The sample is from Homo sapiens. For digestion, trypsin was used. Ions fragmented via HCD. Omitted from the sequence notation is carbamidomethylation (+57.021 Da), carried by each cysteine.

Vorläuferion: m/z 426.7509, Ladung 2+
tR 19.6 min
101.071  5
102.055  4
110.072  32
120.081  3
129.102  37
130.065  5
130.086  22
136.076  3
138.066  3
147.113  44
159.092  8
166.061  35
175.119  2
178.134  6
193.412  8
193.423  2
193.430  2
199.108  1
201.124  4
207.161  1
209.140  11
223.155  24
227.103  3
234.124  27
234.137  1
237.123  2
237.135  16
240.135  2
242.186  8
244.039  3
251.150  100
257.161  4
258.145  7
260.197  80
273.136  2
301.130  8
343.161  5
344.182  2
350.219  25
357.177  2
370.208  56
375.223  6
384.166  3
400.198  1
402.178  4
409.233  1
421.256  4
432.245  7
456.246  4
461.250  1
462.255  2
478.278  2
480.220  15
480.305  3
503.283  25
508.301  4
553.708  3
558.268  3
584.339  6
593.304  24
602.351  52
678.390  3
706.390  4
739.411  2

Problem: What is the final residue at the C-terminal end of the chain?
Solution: K (lysine).

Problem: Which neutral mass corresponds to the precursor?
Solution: The m/z less the proton mass (1.00728), all multiplied by 2, is 851.487 Da.

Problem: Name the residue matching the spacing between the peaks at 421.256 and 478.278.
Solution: The separation is 57.022, consistent with glycine (G) at residue mass 57.021.

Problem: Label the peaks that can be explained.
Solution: 110.07: H immonium, 129.10: y1-H2O+, 130.09: y1-NH3+, 147.11: y1+, 209.14: HV-CO internal, 223.16: a2+, 237.14: HV internal, 242.19: y2-H2O+, 251.15: b2+, 260.20: y2+, 343.16: VAGN[Deamidated] internal, 350.22: b3+, 357.18: AGN[Deamidated]L internal, 370.21: y7++, 375.22: y3+, 421.26: b4+, 432.25: y4+, 478.28: b5+, 503.28: y5+, 593.30: b6+, 602.35: y6+, 678.39: a7+, 706.39: b7+, 739.41: y7+

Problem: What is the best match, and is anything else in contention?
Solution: LHVAGN[Deamidated]LK
Confidence: high, 99%
Other possibilities: none

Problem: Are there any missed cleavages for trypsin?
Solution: Missed sites: 0.

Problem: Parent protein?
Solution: Apolipoprotein B-100 (APOB, P04114), residues 1821 to 1828.